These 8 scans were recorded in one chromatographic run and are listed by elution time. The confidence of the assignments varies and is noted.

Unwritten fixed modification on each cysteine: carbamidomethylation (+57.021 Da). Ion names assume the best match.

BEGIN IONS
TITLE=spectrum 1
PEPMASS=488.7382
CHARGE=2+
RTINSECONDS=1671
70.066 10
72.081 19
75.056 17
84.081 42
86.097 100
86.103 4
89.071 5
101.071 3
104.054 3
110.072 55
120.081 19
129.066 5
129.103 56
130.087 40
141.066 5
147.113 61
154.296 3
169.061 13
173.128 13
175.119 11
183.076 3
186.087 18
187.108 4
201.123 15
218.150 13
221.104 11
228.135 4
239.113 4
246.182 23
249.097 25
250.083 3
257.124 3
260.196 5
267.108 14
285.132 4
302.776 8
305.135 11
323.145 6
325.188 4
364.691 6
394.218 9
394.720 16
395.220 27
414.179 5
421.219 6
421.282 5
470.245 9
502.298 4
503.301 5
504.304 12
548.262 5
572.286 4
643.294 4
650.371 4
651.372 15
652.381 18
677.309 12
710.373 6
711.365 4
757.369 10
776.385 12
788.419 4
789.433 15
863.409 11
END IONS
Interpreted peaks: 72.081 = immonium V, 84.081 = immonium K-NH3, 110.072 = immonium H, 120.081 = immonium F, 129.103 = y1-H2O, 130.087 = y1-NH3, 147.113 = y1, 239.113 = a2, 246.182 = y2, 249.097 = b2-H2O, 267.108 = b2, 414.179 = b3, 710.373 = y6
Peptide call: EHFTTDVK (45%)

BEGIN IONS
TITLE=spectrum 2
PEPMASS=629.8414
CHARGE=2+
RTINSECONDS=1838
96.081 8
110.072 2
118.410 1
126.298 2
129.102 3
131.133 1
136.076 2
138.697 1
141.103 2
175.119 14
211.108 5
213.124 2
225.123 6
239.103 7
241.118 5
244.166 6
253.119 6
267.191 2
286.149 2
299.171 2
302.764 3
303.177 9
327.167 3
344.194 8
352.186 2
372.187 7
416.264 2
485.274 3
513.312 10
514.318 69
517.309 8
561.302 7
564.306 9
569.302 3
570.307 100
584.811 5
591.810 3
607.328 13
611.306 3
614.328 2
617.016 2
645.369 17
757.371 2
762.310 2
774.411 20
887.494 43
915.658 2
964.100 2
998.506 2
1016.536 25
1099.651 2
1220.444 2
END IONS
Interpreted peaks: 175.119 = y1, 344.194 = a3, 372.187 = b3, 517.309 = y3, 564.306 = y8-NH3++, 614.328 = b5, 645.369 = y4, 887.494 = y6, 998.506 = y7-H2O, 1016.536 = y7
Peptide call: NKEELQWRR (20%) or NKELEQWRR (10%)
Two adjacent residues could be the other way round.

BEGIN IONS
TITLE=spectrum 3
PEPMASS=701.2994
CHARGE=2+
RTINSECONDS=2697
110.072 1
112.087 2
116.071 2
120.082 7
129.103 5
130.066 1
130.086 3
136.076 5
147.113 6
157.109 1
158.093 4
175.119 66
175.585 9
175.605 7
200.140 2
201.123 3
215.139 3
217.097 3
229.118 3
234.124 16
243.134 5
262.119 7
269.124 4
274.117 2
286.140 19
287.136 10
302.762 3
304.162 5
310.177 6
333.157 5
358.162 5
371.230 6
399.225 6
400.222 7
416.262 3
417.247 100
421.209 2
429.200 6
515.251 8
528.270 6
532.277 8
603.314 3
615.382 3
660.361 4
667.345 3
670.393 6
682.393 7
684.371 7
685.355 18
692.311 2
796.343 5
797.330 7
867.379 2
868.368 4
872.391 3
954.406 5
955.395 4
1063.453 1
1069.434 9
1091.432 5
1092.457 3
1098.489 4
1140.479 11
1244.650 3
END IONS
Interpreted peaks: no ion series assigned
Peptide call: unknown

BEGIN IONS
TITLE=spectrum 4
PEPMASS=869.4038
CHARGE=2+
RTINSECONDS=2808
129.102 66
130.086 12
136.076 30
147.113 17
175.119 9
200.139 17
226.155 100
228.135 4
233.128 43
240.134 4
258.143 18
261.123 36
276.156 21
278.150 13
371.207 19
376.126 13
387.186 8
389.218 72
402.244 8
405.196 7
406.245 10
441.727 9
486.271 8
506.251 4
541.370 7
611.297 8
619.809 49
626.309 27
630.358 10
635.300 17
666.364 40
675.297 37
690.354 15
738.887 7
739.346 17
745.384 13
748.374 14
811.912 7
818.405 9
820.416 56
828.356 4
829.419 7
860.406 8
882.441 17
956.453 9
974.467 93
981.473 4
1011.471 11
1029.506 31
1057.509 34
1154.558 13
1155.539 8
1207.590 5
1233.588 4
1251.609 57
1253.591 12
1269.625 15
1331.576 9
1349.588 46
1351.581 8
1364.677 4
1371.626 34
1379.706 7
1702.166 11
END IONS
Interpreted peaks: no ion series assigned
Peptide call: unassigned

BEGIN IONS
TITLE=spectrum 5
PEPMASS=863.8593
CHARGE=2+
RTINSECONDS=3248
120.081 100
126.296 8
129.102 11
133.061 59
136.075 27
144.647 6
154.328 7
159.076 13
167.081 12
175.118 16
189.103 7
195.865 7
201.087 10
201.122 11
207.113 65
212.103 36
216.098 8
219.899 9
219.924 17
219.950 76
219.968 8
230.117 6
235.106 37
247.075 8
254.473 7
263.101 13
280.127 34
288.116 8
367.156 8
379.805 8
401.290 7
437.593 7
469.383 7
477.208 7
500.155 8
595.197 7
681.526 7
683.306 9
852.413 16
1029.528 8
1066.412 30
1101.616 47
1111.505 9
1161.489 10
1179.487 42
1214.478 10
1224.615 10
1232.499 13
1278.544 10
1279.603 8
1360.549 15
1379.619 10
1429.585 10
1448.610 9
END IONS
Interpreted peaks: no ion series assigned
Peptide call: unknown

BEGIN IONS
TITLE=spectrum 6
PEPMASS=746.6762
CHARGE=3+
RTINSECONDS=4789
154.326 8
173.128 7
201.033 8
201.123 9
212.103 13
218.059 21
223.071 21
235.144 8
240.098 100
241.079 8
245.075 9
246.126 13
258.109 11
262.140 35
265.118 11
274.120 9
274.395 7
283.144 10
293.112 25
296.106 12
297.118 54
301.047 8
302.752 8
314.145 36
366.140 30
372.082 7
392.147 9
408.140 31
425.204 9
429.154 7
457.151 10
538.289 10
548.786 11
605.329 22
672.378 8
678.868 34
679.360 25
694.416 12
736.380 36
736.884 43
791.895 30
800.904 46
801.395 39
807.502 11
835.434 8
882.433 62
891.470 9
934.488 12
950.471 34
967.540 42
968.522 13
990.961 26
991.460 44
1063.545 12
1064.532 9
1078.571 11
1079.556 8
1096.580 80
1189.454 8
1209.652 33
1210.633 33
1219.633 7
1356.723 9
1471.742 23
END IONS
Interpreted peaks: no ion series assigned
Peptide call: none found

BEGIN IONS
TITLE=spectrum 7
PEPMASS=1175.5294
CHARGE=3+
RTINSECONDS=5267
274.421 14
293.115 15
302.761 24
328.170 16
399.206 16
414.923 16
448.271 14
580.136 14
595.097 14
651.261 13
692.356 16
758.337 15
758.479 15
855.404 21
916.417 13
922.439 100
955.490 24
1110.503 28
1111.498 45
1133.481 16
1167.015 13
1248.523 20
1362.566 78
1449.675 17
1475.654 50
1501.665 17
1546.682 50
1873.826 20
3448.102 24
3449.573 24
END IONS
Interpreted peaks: 328.170 = internal-PMV, 399.206 = internal-APMV, 448.271 = y4, 692.356 = y6, 855.404 = y7, 1133.481 = y9, 1248.523 = y10, 1362.566 = y11, 1475.654 = y12, 1546.682 = y13, 1873.826 = y16
Peptide call: FTISEVECLGACVNAPMVAINDDYYEDLTSK (90%)
Calculated monoisotopic mass: 3523.5833 Da
Protein's organism: Drosophila melanogaster
Residues whose order the peaks leave open: F1-A15, P16-V18, D23-Y24, E26-D27, L28-K31

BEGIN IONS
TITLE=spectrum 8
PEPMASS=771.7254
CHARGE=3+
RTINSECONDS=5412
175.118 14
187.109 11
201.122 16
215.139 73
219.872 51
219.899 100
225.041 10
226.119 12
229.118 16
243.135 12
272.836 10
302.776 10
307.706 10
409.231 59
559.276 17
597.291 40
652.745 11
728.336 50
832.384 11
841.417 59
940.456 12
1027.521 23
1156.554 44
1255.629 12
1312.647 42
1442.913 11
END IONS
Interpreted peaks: no ion series assigned
Peptide call: unidentified

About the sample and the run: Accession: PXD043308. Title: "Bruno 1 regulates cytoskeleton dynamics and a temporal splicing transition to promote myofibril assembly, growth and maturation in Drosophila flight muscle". Sample origin: Drosophila melanogaster. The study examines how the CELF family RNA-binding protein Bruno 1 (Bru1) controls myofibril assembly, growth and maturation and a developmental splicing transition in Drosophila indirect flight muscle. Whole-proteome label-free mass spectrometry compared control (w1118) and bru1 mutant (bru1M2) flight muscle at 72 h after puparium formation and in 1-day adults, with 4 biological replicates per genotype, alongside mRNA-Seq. Experimental condition: material: flight muscle. The peptides result from digestion with trypsin. Recorded with HCD fragmentation (instrument: Q Exactive HF).